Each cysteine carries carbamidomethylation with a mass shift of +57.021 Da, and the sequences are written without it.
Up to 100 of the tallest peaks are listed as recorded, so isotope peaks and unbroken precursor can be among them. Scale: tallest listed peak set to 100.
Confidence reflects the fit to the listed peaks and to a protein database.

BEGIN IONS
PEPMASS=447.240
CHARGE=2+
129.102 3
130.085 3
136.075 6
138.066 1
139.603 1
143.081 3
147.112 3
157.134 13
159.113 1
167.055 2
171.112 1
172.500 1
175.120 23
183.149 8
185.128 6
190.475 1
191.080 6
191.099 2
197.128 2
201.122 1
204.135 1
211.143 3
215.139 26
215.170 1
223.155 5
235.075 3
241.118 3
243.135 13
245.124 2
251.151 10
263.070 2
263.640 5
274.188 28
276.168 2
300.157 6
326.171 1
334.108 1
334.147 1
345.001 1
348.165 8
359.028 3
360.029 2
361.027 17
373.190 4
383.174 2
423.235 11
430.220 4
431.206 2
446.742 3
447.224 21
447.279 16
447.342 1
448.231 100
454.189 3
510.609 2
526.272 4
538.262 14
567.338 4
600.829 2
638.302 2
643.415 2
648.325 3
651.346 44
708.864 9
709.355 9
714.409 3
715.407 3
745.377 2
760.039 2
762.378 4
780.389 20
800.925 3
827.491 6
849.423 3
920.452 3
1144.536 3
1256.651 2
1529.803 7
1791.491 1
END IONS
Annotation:
  175.120 y1
  215.139 a2
  243.135 b2
  276.168 y2
  423.235 y3
  538.262 y4
  651.346 y5
  762.378 y6-H2O
  780.389 y6
Best candidate: LELDFTR
Match probability: 99%
PTMs: none; Formula: C40H64N10O13; Monoisotopic mass: 892.4654 Da; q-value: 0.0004; From protein: Prolyl endopeptidase (SRIMR7_18080, A0ABY3Z171); Observed mass: 892.465 Da; Order taken from the database: none

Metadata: The material is from Streptomyces rimosus subsp. rimosus. Conditions of this sample: material: cells. Protein digestion was performed with trypsin. The instrument was Q Exactive HF. Processing: isotope clusters collapsed and converted to charge 1; other peaks left as measured.